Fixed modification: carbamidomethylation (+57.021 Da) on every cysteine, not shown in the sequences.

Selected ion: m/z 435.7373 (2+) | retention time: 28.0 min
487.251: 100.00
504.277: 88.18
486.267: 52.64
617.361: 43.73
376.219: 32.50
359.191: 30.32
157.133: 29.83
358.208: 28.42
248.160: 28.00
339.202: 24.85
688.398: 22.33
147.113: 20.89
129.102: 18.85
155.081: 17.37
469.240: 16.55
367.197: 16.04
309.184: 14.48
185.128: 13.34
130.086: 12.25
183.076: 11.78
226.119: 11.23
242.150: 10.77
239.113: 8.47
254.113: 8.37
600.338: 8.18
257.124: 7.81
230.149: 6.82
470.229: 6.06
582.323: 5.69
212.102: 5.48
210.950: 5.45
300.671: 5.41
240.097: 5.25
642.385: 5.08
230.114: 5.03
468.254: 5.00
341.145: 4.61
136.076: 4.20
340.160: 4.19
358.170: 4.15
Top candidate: [Gln->pyro-Glu]-QAALQQTK
Match confidence: confident, 99%
Elemental formula: C37H63N11O13
Explained intensity: 91%
From protein: Nuclear factor NF-kappa-B p105 subunit (NFKB1, P19838)
Precursor neutral mass: 869.460 Da
Stretches of unproven order: Q1-A2
Peak assignments:
  129.102 y_1-18
  130.086 y_1-17
  147.113 y_1
  155.081 a_2
  157.133 internal AL-28
  183.076 b_2
  185.128 internal AL
  212.102 internal QT-18
  226.119 a_3
  230.114 internal QT
  230.149 y_2-18
  242.150 internal LQ
  248.160 y_2
  254.113 b_3
  257.124 internal QQ
  300.671 y_5-17^2
  309.184 y_5^2
  339.202 a_4
  340.160 internal QQT-18
  358.170 internal QQT
  358.208 y_3-18
  359.191 y_3-17
  367.197 b_4
  376.219 y_3
  486.267 y_4-18
  487.251 y_4-17
  504.277 y_4
  600.338 y_5-17
  617.361 y_5
  688.398 y_6

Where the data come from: The sample under study is from Homo sapiens. Cleaved with trypsin. Fragmentation by HCD.